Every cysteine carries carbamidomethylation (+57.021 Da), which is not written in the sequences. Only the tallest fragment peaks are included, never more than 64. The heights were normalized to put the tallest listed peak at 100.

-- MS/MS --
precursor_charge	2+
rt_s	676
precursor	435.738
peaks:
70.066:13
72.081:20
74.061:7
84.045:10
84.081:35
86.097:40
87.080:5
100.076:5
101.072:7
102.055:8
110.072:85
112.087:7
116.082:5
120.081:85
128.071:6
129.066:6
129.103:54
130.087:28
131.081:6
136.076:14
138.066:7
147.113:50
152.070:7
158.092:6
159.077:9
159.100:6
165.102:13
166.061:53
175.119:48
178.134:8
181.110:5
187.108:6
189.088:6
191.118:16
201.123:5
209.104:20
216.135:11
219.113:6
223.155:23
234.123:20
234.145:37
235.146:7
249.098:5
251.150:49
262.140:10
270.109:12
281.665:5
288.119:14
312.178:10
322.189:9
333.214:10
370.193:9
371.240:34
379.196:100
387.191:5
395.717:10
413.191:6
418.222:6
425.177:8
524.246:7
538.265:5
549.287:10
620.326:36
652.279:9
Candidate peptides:
  IHASEVSK | high
Modified residues: none
Chemical formula: C37H63N11O13
Calculated monoisotopic mass: 869.4607 Da
Cleavages seen: 6 of 7
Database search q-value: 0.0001
Protein: rRNA biogenesis protein RRP5 (let-716, Q18038)
Order not shown by the fragments: S4-E5
Fragment ions:
147.113,y1
234.145,y2
333.214,y3
549.287,y5
620.326,y6
379.196,y7++
251.150,b2
322.189,b3
538.265,b5
129.103,y1-H2O
130.087,y1-NH3
216.135,y2-H2O
370.193,y7-H2O++
223.155,a2
131.081,int(AS-CO)
159.077,int(AS)
181.110,int(HA-CO)
187.108,int(VS)
209.104,int(HA)
270.109,int(ASE-H2O)
288.119,int(ASE)
387.191,int(ASEV)
425.177,int(HASE)
72.081,immonium V
84.045,immonium E-H2O
84.081,immonium K-NH3
86.097,immonium L/I
102.055,immonium E
110.072,immonium H

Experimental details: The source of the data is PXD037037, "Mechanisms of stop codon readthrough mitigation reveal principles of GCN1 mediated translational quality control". The study covers Caenorhabditis elegans and Homo sapiens. Peptides were generated by digestion with trypsin. Acquisition: HCD on Q Exactive HF.